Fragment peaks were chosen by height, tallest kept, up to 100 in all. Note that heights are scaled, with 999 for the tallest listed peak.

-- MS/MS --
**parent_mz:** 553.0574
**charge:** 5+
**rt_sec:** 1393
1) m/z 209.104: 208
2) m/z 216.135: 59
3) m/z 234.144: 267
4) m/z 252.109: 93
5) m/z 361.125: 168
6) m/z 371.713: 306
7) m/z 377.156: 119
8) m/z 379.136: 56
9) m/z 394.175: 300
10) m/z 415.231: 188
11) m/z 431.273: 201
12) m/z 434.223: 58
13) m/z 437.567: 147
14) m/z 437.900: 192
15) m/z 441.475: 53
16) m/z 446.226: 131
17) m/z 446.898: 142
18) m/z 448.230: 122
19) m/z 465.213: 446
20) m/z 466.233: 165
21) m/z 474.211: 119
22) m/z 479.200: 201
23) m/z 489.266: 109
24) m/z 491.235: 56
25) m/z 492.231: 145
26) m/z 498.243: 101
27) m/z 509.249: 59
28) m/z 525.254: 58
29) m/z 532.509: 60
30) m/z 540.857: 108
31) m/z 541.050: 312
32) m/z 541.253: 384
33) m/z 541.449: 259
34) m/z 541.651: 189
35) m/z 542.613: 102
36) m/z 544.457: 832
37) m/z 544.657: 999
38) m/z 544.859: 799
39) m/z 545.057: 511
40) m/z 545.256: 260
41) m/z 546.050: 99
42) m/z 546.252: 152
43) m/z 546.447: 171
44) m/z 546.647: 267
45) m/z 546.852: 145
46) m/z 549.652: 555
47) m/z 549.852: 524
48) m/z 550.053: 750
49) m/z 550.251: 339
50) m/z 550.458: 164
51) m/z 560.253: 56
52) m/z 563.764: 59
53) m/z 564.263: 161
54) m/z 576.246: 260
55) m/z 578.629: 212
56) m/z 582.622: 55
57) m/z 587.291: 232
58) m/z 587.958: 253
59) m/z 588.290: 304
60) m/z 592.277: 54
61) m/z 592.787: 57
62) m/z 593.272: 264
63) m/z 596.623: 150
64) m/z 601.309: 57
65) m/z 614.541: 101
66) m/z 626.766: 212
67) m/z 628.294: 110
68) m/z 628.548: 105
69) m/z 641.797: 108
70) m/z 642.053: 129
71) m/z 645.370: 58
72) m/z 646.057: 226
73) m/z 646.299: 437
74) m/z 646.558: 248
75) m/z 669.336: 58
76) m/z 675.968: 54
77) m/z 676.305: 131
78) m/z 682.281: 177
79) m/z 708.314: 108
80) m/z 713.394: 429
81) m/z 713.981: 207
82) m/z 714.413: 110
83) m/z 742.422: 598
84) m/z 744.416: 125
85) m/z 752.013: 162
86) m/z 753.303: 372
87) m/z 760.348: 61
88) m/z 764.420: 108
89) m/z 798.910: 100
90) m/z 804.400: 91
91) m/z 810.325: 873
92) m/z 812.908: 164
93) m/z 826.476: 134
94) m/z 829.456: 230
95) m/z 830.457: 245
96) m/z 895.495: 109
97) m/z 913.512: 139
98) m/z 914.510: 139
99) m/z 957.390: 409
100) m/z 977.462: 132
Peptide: [Carbamyl]-HAGSLINHRQSHQTGHFGC[Carbamidomethyl]QAC[Carbamidomethyl]SK (99%)
PTMs: carbamylation on the N-terminus, carbamidomethylation on C19 and carbamidomethylation on C22 | Mass error: +1.3 ppm | From protein: Zinc finger protein 646 (ZNF646, O15015) | Precursor neutral mass: 2760.251 Da | Order not fixed by the main ion series: H1-A2, G3-L5, H8-Q13, G15-H16, S23-K24
Marked peaks: y2-H2O (216.135), y2 (234.144), b2 (252.109), y6++ (377.156), y3 (394.175), y4 (465.213), y8++ (479.200), b5-H2O (491.235), b5 (509.249), precursor-NH3^5 (549.652), precursor-NH3^5 M+1 (549.852), precursor-NH3^5 M+2 (550.053), precursor-NH3^5 M+3 (550.251), y10++ (576.246), y5 (593.272), y11++ (626.766), y17+++ (675.968), y12-NH3++ (682.281), y18+++ (713.981), y6 (753.303), y7 (810.325), y8 (957.390)

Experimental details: Source organism: Homo sapiens. Experimental condition: strain: U2OS; treatment: hydroxyurea; time: 2 h; extract: His10-SUMO-2 conjugate purification (denaturing). Protease used: trypsin. The peptide ions were fragmented by HCD.